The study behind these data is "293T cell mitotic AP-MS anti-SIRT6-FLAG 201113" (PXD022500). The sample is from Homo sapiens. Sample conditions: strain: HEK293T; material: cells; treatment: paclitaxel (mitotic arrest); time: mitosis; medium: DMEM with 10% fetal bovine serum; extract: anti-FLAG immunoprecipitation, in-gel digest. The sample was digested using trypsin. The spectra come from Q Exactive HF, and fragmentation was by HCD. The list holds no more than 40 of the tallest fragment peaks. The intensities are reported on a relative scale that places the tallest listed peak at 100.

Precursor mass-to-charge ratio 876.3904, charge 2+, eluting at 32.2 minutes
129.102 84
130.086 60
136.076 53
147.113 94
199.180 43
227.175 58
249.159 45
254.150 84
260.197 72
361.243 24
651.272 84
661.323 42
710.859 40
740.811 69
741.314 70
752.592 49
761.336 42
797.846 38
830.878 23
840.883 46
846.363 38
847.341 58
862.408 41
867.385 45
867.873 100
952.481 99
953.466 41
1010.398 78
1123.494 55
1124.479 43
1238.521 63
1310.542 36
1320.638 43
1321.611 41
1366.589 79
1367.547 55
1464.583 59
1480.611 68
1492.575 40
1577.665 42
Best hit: no confident match